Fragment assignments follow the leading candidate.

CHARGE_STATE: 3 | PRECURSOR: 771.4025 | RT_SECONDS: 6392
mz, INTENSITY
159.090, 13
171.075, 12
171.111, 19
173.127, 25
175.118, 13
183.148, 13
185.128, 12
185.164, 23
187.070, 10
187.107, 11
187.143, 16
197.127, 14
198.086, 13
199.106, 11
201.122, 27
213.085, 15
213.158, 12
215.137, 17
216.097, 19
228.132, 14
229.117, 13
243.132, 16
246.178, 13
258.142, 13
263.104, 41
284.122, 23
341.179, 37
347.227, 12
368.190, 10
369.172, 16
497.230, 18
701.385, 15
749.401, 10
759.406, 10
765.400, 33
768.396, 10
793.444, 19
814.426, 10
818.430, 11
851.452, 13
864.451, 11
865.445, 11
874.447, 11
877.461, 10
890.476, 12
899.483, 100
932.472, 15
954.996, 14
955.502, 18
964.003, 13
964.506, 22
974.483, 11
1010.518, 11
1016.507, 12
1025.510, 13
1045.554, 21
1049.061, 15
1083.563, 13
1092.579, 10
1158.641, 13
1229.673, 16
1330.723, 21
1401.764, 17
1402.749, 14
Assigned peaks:
171.11,int. GL
173.13,int. TV-CO
185.13,int. AL
187.07,int. DA
198.09,b2-H2O
201.12,int. TV
213.09,int. PD
215.14,int. LE-CO
216.10,b2
228.13,int. LN
243.13,int. LE
246.18,y2
258.14,int. SGL
284.12,int. PDA
347.23,y3
368.19,b4-H2O
369.17,b4-NH3
497.23,b5-H2O
701.39,y13(2+)
765.40,p-H2O(3+)
793.44,y15(2+)
818.43,y7
874.45,b17-H2O(2+)
890.48,y17-H2O(2+)
899.48,y17(2+)
932.47,y8
955.00,y18-H2O(2+)
955.50,y18-NH3(2+)
964.00,y18(2+)
964.51,y18(2+) iso1
974.48,b19-H2O(2+)
1025.51,b20-NH3(2+)
1045.55,y9
1049.06,y20(2+)
1092.58,y21(2+)
1158.64,y10
1229.67,y11
1330.72,y12
1401.76,y13
Call: QSGLEPDALATAILNRDAETVK (90%)
PTMs: none; Elemental formula: C98H166N28O36; Theoretical neutral mass: 2311.2020 Da; Mass error: -7.0 ppm; Bond coverage: 14 of 21; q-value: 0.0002; Observed mass: 2311.186 Da

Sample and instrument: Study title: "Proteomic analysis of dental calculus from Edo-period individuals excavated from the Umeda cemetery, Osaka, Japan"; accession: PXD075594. Palaeoproteomic analysis of dental calculus from premodern commoners buried in an urban cemetery, used to identify dietary proteins and assess the accessibility of food items. Calculus from each individual was extracted separately, and EDTA and pellet fractions were analysed by LC-MS/MS alongside bone collagen stable isotope analysis. Experimental condition: organism: Homo sapiens; material: dental calculus (archaeological). Digest: trypsin. Acquired on Q Exactive Plus with HCD.